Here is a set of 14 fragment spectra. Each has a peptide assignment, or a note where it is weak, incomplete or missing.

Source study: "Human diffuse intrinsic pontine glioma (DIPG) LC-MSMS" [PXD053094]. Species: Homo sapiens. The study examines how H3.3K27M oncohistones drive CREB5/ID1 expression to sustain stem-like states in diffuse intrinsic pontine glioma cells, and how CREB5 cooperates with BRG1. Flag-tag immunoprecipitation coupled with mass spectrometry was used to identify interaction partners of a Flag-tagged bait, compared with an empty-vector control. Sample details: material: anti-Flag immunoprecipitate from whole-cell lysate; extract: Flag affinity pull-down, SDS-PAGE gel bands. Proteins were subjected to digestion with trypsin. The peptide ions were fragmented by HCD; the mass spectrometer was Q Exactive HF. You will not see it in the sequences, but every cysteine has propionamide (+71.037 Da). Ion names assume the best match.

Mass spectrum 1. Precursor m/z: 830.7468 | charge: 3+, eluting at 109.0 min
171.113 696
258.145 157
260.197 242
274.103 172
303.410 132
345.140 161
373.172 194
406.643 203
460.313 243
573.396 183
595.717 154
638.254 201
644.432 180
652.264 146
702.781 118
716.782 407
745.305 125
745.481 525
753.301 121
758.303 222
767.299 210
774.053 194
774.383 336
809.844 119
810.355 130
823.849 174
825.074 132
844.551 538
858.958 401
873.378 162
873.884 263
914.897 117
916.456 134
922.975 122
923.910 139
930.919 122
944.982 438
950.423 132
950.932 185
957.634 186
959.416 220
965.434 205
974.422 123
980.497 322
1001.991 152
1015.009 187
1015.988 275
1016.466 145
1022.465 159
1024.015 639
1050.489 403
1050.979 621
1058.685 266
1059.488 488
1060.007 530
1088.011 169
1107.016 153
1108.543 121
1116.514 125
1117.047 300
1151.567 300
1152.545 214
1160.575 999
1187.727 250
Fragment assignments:
y2 +IK	260.197
y4 +SL	460.313
y5 +I	573.396
y6 +A	644.432
y7 +T	745.481
y8 +V	844.551
y9 +L	957.634
y10 +T	1058.685
y11 +E	1187.727
y18 2+	944.982
y19 2+ +A	980.497
y20 2+ +S	1024.015
y22 2+ +DA	1117.047
y23 2+ +S	1160.575
b2 +AV	171.113
b3 +S	258.145
b4 +D	373.172
y20-H2O 2+	1015.009
y22-NH3 2+	1108.543
y23-H2O 2+	1151.567
parent-NH3 3+	825.074
internal-SDA	274.103
internal-DASA	345.140
Sequence: AVSDASAGDYGSAIETLVTAISLIK, carrying a calcium ion in place of two protons (+37.947 Da) at an undetermined site (confidence 0.90)
Protein: Cleavage and polyadenylation specificity factor subunit 6 (CPSF6, Q16630)

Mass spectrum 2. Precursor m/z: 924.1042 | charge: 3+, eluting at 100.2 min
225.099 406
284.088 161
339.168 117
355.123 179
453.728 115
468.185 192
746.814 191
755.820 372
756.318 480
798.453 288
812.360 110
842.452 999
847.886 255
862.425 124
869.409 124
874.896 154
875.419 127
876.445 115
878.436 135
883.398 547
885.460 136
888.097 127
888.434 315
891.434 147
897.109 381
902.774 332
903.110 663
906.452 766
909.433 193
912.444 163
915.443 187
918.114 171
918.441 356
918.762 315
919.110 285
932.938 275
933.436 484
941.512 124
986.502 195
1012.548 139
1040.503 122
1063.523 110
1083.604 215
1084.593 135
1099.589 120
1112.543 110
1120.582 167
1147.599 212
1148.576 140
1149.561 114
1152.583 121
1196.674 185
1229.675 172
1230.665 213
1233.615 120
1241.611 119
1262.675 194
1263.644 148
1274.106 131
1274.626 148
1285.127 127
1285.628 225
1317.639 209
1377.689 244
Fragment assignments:
y8	906.452
y8 2+	453.728
y11 +AAV	1147.599
b2 +HS	225.099
b4 +QD	468.185
b13 2+	755.820
b14 2+ +I	812.360
b15 2+ +A	847.886
b16 2+ +A	883.398
b17 2+ +V	932.938
y8-CH4SO	842.452
y8-H2O	888.434
y12-CH4SO	1196.674
b13-H2O 2+	746.814
b16-NH3 2+	874.896
parent-CH4SO 3+	902.774
parent-H2O 3+	918.114
parent-NH3 3+	918.441
b13 2+ 13C	756.318
parent-CH4SO 3+ 13C	903.110
b17 2+ 13C	933.436
Sequence: HSQDLAFLSMLNDIAAVPATAM[Oxidation]PFR plus a calcium ion in place of two protons (+37.947 Da), site not determined (confidence 0.40)

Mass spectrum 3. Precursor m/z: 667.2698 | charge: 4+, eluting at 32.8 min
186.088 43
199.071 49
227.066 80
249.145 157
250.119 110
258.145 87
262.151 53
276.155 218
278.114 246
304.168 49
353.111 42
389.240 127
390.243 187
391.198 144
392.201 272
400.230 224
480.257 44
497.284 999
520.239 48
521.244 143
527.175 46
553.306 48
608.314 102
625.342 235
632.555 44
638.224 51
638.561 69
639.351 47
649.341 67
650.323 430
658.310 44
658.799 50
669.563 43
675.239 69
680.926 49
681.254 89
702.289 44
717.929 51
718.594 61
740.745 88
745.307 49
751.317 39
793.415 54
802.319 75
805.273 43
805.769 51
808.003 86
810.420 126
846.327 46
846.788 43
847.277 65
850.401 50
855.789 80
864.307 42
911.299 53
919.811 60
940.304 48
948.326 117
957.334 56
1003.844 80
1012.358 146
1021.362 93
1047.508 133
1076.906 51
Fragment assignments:
y3 +PQR	400.230
y4 +P	497.284
y4 2+	249.145
y5 +Q	625.342
y7 +GQ	810.420
y21 3+	808.003
b17 2+	957.334
b18 2+ +Q	1021.362
y4-NH3	480.257
y5-NH3	608.314
y13-NH3 2+	745.307
y14-NH3 2+	802.319
b2-H2O	227.066
b5-H2O	527.175
b15-H2O 2+	855.789
b16-H2O 2+	919.811
b17-H2O 2+	948.326
b18-H2O 2+	1012.358
internal-QG	186.088
internal-KE	258.145
Sequence: EDGNEEDKENQGDETQGQQPPQR and a calcium ion in place of two protons (+37.947 Da), position not fixed by the fragments (confidence 0.40)

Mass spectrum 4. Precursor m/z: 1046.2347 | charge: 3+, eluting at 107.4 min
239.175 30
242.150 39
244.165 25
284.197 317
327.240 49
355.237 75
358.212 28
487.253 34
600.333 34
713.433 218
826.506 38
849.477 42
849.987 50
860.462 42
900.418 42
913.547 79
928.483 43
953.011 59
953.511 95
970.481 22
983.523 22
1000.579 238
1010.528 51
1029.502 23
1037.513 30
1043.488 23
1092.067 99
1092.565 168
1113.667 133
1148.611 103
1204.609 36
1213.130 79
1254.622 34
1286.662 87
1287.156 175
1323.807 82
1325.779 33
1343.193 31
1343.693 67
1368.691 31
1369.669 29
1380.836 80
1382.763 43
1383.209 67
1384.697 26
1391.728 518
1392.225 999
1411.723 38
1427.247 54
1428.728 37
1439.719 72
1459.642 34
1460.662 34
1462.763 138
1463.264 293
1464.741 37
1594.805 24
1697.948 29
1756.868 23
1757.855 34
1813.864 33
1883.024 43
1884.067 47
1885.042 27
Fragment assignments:
y6	713.433
y7 +L	826.506
y8 +S	913.547
y9 +S	1000.579
y10 +I	1113.667
y12 +PI	1323.807
y13 +G	1380.836
y16 +PGY	1697.948
y16 2+	849.477
y18 +NA	1883.024
y19 2+ +D[Cation:Na]	1010.528
y20 2+ +Y	1092.067
y21 2+ +L	1148.611
y22 2+ +E	1213.130
y23 2+ +F	1286.662
y24 2+ +L	1343.193
y25 2+ +P	1391.728
y26 2+ +A	1427.247
y27 2+ +A	1462.763
b3 +LVA	284.197
b4 +A	355.237
b11	1254.622
b12 +N	1368.691
b13 +A	1439.719
b16 +PGY	1756.868
b17 +G	1813.864
y3-NH3	358.212
y22-NH3 2+	1204.609
y25-NH3 2+	1383.209
a4	327.240
a13	1411.723
internal-QL	242.150
internal-PLFE	487.253
y20 2+ 13C	1092.565
y23 2+ 13C	1287.156
y24 2+ 13C	1343.693
y25 2+ 13C	1392.225
y27 2+ 13C	1463.264
Sequence: LVAAPLFELYDNAPGYGPIISSLPQLLSR plus a sodium ion in place of a proton (+21.982 Da), site not determined (confidence 0.90)
Protein: Cleavage and polyadenylation specificity factor subunit 5 (NUDT21, O43809)

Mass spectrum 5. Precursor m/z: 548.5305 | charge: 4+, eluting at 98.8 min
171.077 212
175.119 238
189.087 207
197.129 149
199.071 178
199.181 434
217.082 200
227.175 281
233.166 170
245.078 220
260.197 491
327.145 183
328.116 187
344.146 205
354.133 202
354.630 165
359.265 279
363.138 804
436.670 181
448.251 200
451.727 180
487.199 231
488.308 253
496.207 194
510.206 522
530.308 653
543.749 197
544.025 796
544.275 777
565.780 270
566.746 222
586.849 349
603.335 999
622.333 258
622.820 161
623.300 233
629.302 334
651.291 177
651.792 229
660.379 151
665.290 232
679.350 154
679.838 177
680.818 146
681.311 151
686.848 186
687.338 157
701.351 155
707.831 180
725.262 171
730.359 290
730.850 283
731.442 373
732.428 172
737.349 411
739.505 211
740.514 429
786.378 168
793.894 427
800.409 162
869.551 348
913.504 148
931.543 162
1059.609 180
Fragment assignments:
y2 +LK	260.197
y3 +V	359.265
y4 +E	488.308
y5 +D	603.335
y6 +K	731.442
y8 +SL	931.543
y10 +GA	1059.609
y10 2+	530.308
y11 2+ +L	586.849
y12 2+ +F	660.379
b2 +ES	217.082
b2-H2O	199.071
b3-H2O	328.116
b14-NH3 2+	786.378
a2	189.087
parent-H2O 4+	544.025
parent-NH3 4+	544.275
internal-DEV	344.146
Sequence: ESEIIDFFLGASLKDEVLK with a potassium ion in place of a proton (+37.956 Da); the site is not settled (confidence 0.90)
Protein: Small ribosomal subunit protein uS5 (RPS2, P15880)

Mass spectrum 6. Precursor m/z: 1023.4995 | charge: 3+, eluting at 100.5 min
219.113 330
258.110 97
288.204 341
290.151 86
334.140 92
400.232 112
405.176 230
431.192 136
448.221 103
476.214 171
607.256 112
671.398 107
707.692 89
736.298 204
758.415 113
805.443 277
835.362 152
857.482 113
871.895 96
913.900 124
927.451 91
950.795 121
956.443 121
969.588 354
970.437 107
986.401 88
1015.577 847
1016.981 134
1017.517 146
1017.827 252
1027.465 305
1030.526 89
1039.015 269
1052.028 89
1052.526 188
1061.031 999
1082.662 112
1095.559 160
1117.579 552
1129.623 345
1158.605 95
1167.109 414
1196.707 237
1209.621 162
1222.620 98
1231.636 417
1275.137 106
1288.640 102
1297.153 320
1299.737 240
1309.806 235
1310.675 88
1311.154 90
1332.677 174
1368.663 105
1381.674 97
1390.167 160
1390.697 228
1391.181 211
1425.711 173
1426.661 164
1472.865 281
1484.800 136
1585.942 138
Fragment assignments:
y2 +LR	288.204
y7	805.443
y9 +PI	1015.577
y10 +N	1129.623
y12 +GL	1299.737
y14 +NA	1484.800
y20 2+	1061.031
y21 2+ +I	1117.579
y22 2+ +V	1167.109
y23 2+ +E	1231.636
y24 2+ +M	1297.153
y25 2+ +A	1332.677
y26 2+ +D	1390.167
y27 2+ +A	1425.711
b2 +AF	219.113
b3 +A	290.151
b4 +D	405.176
b5 +A	476.214
b6 +M	607.256
b7 +E	736.298
b8 +V	835.362
y20-H2O 2+	1052.028
y20-NH3 2+	1052.526
y22-NH3 2+	1158.605
y23-H2O 2+	1222.620
y24-NH3 2+	1288.640
y26-NH3 2+	1381.674
a5	448.221
parent-H2O 3+	1017.517
parent-NH3 3+	1017.827
internal-ADA	258.110
internal-FAD	334.140
Sequence: AFADAMEVIPSTLAENAGLNPISTVTELR, carrying a potassium ion in place of a proton (+37.956 Da) at an undetermined site (confidence 0.90)
Protein: T-complex protein 1 subunit delta (CCT4, P50991)

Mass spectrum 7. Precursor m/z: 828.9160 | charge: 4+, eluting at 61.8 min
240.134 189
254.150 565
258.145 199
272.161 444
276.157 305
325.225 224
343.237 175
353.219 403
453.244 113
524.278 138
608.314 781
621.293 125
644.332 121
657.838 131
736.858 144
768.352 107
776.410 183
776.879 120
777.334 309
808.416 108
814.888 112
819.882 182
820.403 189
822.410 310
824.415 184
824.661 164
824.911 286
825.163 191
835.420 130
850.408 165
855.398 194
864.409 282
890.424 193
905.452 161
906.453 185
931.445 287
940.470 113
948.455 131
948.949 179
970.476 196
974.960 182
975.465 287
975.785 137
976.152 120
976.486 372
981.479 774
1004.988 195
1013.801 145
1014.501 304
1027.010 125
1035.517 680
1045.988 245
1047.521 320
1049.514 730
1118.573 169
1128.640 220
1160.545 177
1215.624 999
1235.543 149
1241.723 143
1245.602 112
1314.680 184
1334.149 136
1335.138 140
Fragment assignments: -
Sequence: unassigned

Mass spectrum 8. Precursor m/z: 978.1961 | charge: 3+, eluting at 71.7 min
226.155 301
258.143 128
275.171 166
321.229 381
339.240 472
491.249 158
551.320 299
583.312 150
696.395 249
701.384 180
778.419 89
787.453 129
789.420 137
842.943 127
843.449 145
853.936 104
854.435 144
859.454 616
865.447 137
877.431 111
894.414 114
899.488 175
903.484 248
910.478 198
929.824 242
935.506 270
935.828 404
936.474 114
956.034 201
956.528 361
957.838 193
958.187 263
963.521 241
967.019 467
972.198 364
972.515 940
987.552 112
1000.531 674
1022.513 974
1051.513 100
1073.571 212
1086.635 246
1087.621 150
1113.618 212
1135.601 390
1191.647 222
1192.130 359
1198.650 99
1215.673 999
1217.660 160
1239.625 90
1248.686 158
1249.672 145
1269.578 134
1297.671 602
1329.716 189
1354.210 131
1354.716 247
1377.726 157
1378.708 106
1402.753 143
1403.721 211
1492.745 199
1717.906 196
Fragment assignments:
y2 +QK	275.171
y4 +SE	491.249
y6 +PI	701.384
y8 +TT	903.484
y9 +P	1000.531
y10 +L	1113.618
y12 +E[Cation:Na]I	1377.726
y13 +D	1492.745
y15 +PK	1717.906
y15 2+	859.454
y19 2+	1073.571
y21 2+ +HV	1191.647
y23 2+ +PD	1297.671
y23 3+	865.447
y24 2+ +L	1354.210
y25 2+ +P	1402.753
b2 +KP	226.155
b3 +L	339.240
b5 +PD	551.320
b7 +HV	787.453
b9 +SI	987.552
b10 +V	1086.635
b11 +E	1215.673
b14 2+ +PKD	778.419
b15 2+ +E[Cation:Na]	853.936
b16 2+ +I	910.478
b17 2+ +L	967.019
b24 2+	1329.716
y2-NH3	258.143
b3-H2O	321.229
b11-NH3	1198.650
parent-H2O 3+	972.198
parent-NH3 3+	972.515
b15 2+ 13C	854.435
y24 2+ 13C	1354.716
Sequence: KPLPDHVSIVEPKDEILPTTPISEQK plus a sodium ion in place of a proton (+21.982 Da), site not determined (confidence 0.90)
Protein: Small ribosomal subunit protein uS3 (RPS3, P23396)

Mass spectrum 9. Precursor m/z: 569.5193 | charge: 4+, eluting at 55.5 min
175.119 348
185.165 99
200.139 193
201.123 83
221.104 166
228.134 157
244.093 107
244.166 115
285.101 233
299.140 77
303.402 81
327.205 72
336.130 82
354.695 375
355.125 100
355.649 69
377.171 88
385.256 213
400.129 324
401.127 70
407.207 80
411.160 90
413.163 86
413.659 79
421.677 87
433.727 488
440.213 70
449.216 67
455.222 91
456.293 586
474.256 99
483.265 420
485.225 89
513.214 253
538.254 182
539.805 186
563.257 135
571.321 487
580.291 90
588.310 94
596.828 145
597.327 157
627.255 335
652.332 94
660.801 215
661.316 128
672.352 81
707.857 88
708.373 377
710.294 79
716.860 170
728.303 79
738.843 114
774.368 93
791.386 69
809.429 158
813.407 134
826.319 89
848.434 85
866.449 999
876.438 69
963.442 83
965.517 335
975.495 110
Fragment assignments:
y1 +R	175.119
y3 +PI	385.256
y4 +A	456.293
y5 +D	571.321
y6 +H	708.373
y6 2+	354.695
y7 +T	809.429
y8 +G	866.449
y8 2+	433.727
y9 +V	965.517
y9 2+	483.265
y10 2+ +L	539.805
y11 2+ +N[Ammonia-loss]	588.310
y13 2+ +QE	716.860
y14 2+ +D	774.368
b2 +M[Oxidation]H	285.101
b3 +D	400.129
b4 +L	513.214
b5 +N	627.255
b6 +T	728.303
y8-H2O	848.434
y9-H2O 2+	474.256
y13-H2O 2+	707.857
b2-CH4SO	221.104
b3-CH4SO	336.130
b4-CH4SO	449.216
b5-CH4SO	563.257
b6-H2O	710.294
b6-H2O 2+	355.649
b7-H2O 2+	413.163
b7-NH3 2+	413.659
internal-LN-CO	200.139
internal-LN	228.134
internal-DQ	244.093
internal-QEN[Ammonia-loss]	355.125
internal-GTHD	411.160
Sequence: M[Oxidation]HDLNTDQEN[Ammonia-loss]LVGTHDAPIR (confidence 0.40); else M[Oxidation]HDLNTDQ[Ammonia-loss]ENLVGTHDAPIR (confidence 0.35)
The fragments leave the site open.

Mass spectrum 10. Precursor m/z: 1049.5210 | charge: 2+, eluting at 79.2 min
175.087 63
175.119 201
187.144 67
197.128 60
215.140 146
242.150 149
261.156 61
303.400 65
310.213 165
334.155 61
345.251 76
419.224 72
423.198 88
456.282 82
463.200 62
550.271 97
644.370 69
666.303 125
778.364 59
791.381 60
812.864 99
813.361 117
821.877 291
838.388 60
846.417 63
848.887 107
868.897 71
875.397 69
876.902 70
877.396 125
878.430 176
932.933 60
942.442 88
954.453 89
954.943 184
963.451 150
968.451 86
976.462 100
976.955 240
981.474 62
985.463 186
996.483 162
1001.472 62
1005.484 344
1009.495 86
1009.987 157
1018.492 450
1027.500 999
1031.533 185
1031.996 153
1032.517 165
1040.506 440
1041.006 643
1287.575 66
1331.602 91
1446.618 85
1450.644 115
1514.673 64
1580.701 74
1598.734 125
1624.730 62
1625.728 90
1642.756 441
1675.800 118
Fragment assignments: -
Sequence: not identified

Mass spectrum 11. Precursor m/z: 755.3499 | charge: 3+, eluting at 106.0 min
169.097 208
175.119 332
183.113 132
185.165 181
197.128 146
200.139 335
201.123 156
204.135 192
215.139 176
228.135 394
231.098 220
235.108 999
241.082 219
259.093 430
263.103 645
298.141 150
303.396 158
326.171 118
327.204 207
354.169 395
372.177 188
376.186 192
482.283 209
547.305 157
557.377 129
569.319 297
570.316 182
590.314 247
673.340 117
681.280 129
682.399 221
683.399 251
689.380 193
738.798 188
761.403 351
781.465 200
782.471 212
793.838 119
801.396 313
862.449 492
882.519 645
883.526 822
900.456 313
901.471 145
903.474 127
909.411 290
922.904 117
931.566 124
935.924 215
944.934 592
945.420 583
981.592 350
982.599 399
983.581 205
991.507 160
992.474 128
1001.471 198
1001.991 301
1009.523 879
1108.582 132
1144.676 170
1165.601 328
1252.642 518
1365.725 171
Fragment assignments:
y2 +GK	204.135
y6	590.314
y7 +V	689.380
y9 +DV	903.474
y17 2+	909.411
y18 2+ +A	944.934
y19 2+ +I	1001.471
b2 +DF	263.103
b3 +I	376.186
y15-NH3 2+	793.838
y18-H2O 2+	935.924
y19-H2O 2+	992.474
a2	235.108
Sequence: DFIATLEAEAFDDVVGETVGK with a potassium ion in place of a proton (+37.956 Da) (unlocalised) (confidence 0.40)

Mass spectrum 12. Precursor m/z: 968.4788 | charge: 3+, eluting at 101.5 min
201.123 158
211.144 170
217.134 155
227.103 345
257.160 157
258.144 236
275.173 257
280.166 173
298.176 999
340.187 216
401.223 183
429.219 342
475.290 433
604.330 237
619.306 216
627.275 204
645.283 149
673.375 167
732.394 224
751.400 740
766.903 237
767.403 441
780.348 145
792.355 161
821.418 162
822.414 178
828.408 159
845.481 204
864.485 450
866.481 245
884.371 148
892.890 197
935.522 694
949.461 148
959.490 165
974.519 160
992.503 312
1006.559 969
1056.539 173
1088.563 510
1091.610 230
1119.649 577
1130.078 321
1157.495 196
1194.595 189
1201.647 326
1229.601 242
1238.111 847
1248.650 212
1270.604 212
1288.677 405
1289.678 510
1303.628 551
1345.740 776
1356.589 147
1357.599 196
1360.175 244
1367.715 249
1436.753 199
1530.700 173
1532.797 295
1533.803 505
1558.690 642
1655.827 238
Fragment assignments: -
Sequence: no reliable match

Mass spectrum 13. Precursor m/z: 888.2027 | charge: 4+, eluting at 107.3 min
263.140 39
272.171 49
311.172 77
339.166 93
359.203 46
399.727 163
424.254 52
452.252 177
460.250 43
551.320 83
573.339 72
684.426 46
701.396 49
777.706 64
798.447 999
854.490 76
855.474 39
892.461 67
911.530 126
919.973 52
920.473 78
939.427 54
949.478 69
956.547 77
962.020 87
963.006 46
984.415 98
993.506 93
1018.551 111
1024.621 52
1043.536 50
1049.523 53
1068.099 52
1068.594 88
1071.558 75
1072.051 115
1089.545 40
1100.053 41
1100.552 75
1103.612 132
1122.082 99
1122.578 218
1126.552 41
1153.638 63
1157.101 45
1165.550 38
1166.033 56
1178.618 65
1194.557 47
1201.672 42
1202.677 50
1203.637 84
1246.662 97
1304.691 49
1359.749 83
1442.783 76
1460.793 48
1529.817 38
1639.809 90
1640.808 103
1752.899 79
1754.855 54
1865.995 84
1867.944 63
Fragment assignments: -
Sequence: unknown

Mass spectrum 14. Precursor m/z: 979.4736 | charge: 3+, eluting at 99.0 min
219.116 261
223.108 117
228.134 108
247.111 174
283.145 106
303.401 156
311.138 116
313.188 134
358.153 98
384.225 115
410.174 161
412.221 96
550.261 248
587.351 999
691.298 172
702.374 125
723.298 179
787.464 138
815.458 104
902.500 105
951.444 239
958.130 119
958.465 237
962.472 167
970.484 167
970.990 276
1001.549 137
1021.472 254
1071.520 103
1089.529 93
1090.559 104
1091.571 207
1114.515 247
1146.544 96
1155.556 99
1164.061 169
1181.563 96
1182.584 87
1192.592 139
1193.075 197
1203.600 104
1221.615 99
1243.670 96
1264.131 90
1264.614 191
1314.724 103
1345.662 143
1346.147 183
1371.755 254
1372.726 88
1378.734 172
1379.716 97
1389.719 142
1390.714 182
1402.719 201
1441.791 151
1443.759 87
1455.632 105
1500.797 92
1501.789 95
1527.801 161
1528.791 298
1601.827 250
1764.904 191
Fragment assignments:
y5	587.351
y6 +D	702.374
y7 +L	815.458
y9 +FE	1091.571
y12 +SSI	1378.734
y18 2+	1021.472
y20 2+ +SV	1114.515
y21 2+ +V	1164.061
y23 2+ +SL	1264.131
y24 2+ +Y	1345.662
b2 +M[Oxidation]V	247.111
b3 +Y	410.174
y21-NH3 2+	1155.556
a2	219.116
Sequence: M[Oxidation]VYSLVSVPEGNDISSIFELDPTTLR with a potassium ion in place of a proton (+37.956 Da); the site is not settled (confidence 0.40)